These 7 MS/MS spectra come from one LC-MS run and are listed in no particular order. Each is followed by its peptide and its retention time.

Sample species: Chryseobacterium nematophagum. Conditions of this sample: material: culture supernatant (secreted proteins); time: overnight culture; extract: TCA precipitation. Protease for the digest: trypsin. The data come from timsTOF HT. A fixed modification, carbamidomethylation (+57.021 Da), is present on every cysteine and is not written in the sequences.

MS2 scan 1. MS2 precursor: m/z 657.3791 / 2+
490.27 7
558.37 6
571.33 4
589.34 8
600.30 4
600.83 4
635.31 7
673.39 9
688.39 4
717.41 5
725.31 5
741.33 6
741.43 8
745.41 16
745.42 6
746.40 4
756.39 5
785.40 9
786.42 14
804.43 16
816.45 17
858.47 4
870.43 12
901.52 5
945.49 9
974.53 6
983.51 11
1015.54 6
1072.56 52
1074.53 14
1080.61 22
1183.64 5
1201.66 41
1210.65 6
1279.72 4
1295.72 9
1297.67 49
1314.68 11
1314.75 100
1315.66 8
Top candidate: IKGDNIDNILAK (prob. 99%)
Peak labels:
* 558.37 = y5
* 673.39 = y6
* 1015.54 = y9
* 1072.56 = y10
* 600.83 = y11++
* 756.39 = b7
* 870.43 = b8
* 983.51 = b9
* 1183.64 = y11-NH3
Probable co-eluting peptide: QLEEAGAEVELK [z=2] - y6 688.39, y7 745.41, y8 816.45, y9 945.49, y10 1074.53
RT (min): 31.9

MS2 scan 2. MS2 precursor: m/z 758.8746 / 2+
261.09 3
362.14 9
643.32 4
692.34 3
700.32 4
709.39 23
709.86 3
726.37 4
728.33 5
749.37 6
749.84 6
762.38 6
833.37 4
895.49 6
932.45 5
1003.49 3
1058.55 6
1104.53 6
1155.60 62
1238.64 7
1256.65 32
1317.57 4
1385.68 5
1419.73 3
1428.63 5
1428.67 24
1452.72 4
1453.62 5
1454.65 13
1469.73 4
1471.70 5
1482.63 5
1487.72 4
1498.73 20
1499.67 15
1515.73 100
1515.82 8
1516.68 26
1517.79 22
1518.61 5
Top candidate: METPYSVPSSYKK (prob. 99%)
Peak labels:
* 709.39 = y6
* 895.49 = y8
* 1058.55 = y9
* 1155.60 = y10
* 1256.65 = y11
* 1385.68 = y12
* 261.09 = b2
* 362.14 = b3
* 1238.64 = y11-H2O
RT (min): 27.4

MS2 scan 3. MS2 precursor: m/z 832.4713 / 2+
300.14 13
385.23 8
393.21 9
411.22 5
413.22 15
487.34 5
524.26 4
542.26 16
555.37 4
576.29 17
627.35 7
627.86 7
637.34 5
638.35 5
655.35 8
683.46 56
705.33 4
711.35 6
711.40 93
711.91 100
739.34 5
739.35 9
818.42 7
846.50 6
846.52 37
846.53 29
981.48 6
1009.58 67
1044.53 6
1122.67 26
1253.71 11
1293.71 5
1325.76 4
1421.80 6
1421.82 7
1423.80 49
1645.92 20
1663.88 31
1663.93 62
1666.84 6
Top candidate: EIPAMIYYPVALRK (prob. 99%)
Peak labels:
* 487.34 = y4
* 683.46 = y6
* 846.52 = y7
* 1009.58 = y8
* 1122.67 = y9
* 1253.71 = y10
* 1421.80 = y12
* 711.40 = y12++
* 411.22 = b4
* 542.26 = b5
* 655.35 = b6
* 818.42 = b7
* 981.48 = b8
* 393.21 = b4-H2O
* 637.34 = b6-H2O
* 1663.93 = precursor
* 300.14 = int(PAM)
* 413.22 = int(IPAM)
* 576.29 = int(PAMIY)
* 739.35 = int(PAMIYY)
* 711.91 = y12++ iso1
RT (min): 46.6

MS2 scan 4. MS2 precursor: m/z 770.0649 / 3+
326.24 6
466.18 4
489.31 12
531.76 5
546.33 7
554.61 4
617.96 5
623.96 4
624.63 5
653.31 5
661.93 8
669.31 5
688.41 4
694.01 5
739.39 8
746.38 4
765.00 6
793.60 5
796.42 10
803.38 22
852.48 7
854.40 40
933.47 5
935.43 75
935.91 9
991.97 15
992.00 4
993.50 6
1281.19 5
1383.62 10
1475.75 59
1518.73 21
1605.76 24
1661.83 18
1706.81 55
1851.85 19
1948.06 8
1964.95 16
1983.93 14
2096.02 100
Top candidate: LVILYTSNVDEQHSYIQSAK (prob. 99%)
Peak labels:
* 546.33 = y5
* 796.42 = y7
* 933.47 = y8
* 653.31 = y11++
* 1518.73 = y13
* 1605.76 = y14
* 803.38 = y14++
* 1706.81 = y15
* 935.43 = y16++
* 991.97 = y17++
* 2096.02 = y18
* 326.24 = b3
* 1851.85 = y16-H2O
* 1964.95 = y17-H2O
* 993.50 = b17-H2O++
* 489.31 = int(VILY)
RT (min): 2.1

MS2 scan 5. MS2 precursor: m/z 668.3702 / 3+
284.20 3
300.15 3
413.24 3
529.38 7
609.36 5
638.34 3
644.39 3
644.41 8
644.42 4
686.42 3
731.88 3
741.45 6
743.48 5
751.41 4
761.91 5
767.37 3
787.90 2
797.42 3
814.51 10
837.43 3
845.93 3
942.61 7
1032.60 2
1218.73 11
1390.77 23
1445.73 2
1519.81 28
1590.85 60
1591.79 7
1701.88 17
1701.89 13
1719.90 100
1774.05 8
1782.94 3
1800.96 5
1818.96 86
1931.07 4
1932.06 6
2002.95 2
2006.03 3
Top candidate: ALVEAEGDFEKAVDILRK (prob. 99%)
Peak labels:
* 529.38 = y4
* 644.41 = y5
* 743.48 = y6
* 814.51 = y7
* 942.61 = y8
* 1218.73 = y10
* 1390.77 = y12
* 1519.81 = y13
* 1590.85 = y14
* 1719.90 = y15
* 1818.96 = y16
* 1932.06 = y17
* 284.20 = b3
* 413.24 = b4
* 751.41 = y13-H2O++
* 1701.88 = y15-H2O
* 1800.96 = y16-H2O
* 300.15 = int(VEA)
RT (min): 47.5

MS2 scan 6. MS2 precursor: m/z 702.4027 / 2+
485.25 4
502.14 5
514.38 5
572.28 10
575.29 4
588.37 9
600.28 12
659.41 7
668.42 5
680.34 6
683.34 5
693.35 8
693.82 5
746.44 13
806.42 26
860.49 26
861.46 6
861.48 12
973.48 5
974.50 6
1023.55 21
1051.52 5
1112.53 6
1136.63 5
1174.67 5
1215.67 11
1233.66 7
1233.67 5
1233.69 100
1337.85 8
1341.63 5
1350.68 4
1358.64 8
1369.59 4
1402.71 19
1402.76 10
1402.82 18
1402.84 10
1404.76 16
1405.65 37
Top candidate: GIPIYNSAGSALIK (prob. 99%)
Peak labels:
* 588.37 = y6
* 659.41 = y7
* 746.44 = y8
* 860.49 = y9
* 1023.55 = y10
* 1136.63 = y11
* 1233.69 = y12
* 1215.67 = y12-H2O
RT (min): 41.6

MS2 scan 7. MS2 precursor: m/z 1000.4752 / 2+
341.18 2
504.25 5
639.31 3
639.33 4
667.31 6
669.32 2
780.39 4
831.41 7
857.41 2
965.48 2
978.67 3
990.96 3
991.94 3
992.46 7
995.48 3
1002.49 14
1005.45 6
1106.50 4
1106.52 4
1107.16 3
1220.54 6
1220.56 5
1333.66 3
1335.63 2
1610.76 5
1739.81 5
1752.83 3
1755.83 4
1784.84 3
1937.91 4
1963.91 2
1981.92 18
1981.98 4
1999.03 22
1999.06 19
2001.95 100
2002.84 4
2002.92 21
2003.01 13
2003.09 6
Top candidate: FLENYLNTSSPTGYEHK (prob. 99%)
Peak labels:
* 831.41 = y7
* 1005.45 = y9
* 1106.52 = y10
* 1220.56 = y11
* 1333.66 = y12
* 1610.76 = y14
* 1739.81 = y15
* 504.25 = b4
* 667.31 = b5
* 780.39 = b6
* 995.48 = b8
RT (min): 37.1